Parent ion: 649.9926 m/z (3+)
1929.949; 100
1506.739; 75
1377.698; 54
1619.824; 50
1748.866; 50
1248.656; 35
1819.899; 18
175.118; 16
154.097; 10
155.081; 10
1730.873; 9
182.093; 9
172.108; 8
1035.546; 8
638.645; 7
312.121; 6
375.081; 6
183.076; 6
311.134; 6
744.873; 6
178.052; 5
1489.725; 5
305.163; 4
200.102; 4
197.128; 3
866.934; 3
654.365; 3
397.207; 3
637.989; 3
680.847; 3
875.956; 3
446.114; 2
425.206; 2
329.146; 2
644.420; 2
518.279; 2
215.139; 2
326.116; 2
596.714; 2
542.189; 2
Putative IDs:
1) QAELEEGRPQHQEQLR, 99%
Elemental formula: C80H130N28O29
Calculated mass: 1946.9559 Da
Precursor error: +0.1 ppm
Intensity explained: 64%
Bonds covered: 7 of 15
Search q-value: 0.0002
Source protein: Golgi integral membrane protein 4 (GOLIM4, O00461)
Organism: Homo sapiens
Observed mass: 1946.956 Da
Residues the ladder does not order: G7-L15
Peak labels: 1506.739 (y12), 1377.698 (y11), 1619.824 (y13), 1748.866 (y14), 1248.656 (y10), 1819.899 (y15), 175.118 (y1), 182.093 (b2-18), 172.108 (a2), 312.121 (b3-17), 183.076 (b2-17), 311.134 (b3-18), 744.873 (y12-18^2), 1489.725 (y12-17), 200.102 (b2), 425.206 (b4-17), 329.146 (b3)

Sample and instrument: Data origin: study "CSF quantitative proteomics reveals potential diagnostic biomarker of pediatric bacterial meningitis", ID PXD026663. Sample origin: Homo sapiens. Experimental condition: material: cerebrospinal fluid. The proteins underwent trypsin digestion. Data were collected on Q Exactive. The software merged each recognised isotope cluster into one peak at charge 1.